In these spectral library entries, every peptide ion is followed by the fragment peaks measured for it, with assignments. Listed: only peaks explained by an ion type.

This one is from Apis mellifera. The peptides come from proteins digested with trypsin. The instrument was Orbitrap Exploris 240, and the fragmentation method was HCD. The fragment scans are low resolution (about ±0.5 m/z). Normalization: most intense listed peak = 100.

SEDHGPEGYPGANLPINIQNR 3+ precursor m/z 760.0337
175.20 : 7 <y1> / 199.19 : 3 <b2-H2O> / 226.15 : 11 <b4-H2O++> / 289.22 : 4 <y2> / 312.22 : 6 <b6++> /
417.33 : 10 <y3> / 427.82 : 5 <y7++> / 441.24 : 3 <a4> / 469.28 : 7 <b4> / 526.32 : 8 <b5> /
530.34 : 6 <y4> / 644.45 : 21 <y5> / 645.41 : 8 <y5 isotope> / 752.36 : 7 <b7> / 757.57 : 12 <y6> /
854.58 : 100 <y7> / 855.56 : 45 <y7 isotope> / 944.47 : 14 <a9> / 954.47 : 5 <b9-H2O> / 967.58 : 6 <y8> /
972.45 : 30 <b9> / 973.48 : 13 <b9 isotope> / 1081.74 : 6 <y9> / 1126.55 : 4 <b11> / 1197.58 : 3 <b12> /
1311.61 : 9 <b13> / 1312.64 : 6 <b13 isotope>
P(correct): 99%

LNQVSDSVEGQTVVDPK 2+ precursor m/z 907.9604
147.20 : 16 <y1> / 200.26 : 18 <a2> / 211.18 : 12 <b2-NH3> / 226.22 : 19 <y2-H2O> / 228.19 : 38 <b2> /
244.23 : 100 <y2> / 328.24 : 7 <a3> / 339.16 : 14 <b3-NH3> / 341.24 : 6 <y3-H2O> / 342.31 : 11 <y3-NH3> /
356.24 : 54 <b3> / 357.14 : 14 <b3 isotope> / 359.24 : 12 <y3> / 427.34 : 6 <a4> / 438.32 : 6 <b4-NH3> /
455.28 : 13 <b4> / 458.29 : 10 <y4> / 514.33 : 7 <a5> / 557.40 : 12 <y5> / 658.47 : 6 <y6> /
843.52 : 11 <y8 or b8> / 1158.66 : 6 <y11> / 1360.89 : 10 <y13> / 1361.79 : 8 <y13 isotope>
P(correct): 99%

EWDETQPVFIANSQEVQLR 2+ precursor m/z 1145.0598
157.10 : 7 <y1-H2O> / 159.07 : 9 <imm W> / 175.13 : 15 <y1> / 270.11 : 8 <y2-H2O> / 288.30 : 17 <y2 or a2> /
298.15 : 25 <b2-H2O> / 316.17 : 9 <b2> / 399.21 : 6 <y3-NH3> / 413.12 : 26 <b3-H2O> / 414.12 : 8 <b3-H2O isotope> /
416.26 : 10 <y3> / 431.11 : 10 <b3> / 515.23 : 10 <y4> / 643.26 : 10 <b5-H2O> / 859.50 : 6 <y7> /
956.56 : 6 <y8-NH3> / 973.56 : 13 <y8> / 1044.65 : 44 <y9> / 1045.54 : 21 <y9 isotope> / 1157.73 : 19 <y10> /
1158.66 : 11 <y10 isotope> / 1304.90 : 28 <y11> / 1305.80 : 22 <y11 isotope> / 1403.80 : 8 <y12> / 1404.83 : 6 <y12 isotope> /
1483.99 : 6 <y13-NH3> / 1484.88 : 6 <y13-NH3 isotope> / 1500.97 : 100 <y13> / 1501.94 : 91 <y13 isotope> / 1730.00 : 9 <y15>
P(correct): 99%

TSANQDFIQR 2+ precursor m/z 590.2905
120.15 : 45 <imm F> / 157.22 : 45 <y1-H2O> / 161.14 : 38 <a2> / 171.16 : 51 <b2-H2O> / 175.19 : 100 <y1> /
189.15 : 38 <b2> / 242.18 : 34 <b3-H2O> / 286.23 : 16 <y2-NH3> / 303.17 : 38 <y2> / 416.27 : 36 <y3> /
546.34 : 12 <y4-NH3> / 563.36 : 65 <y4> / 564.43 : 14 <y4 isotope> / 678.45 : 54 <y5> / 679.43 : 17 <y5 isotope> /
789.47 : 17 <y6-NH3> / 806.42 : 43 <y6> / 902.55 : 21 <y7-H2O> / 920.61 : 41 <y7> / 921.54 : 20 <y7 isotope> /
991.59 : 25 <y8> / 992.63 : 16 <y8 isotope>
P(correct): 99%

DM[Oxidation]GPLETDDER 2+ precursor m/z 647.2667
157.19 : 13 <y1-H2O> / 158.14 : 19 <y1-NH3> / 175.19 : 55 <y1> / 263.20 : 43 <b2> / 302.20 : 13 <b3-H2O> /
304.21 : 100 <y2> / 318.19 : 14 <y5++> / 320.15 : 13 <b3> / 419.24 : 25 <y3> / 534.24 : 16 <y4> /
635.29 : 52 <y5> / 764.38 : 62 <y6> / 765.37 : 27 <y6 isotope> / 877.52 : 30 <y7> / 878.39 : 15 <y7 isotope> /
974.56 : 44 <y8> / 975.51 : 21 <y8 isotope> / 1031.61 : 92 <y9> / 1032.57 : 51 <y9 isotope>
P(correct): 99%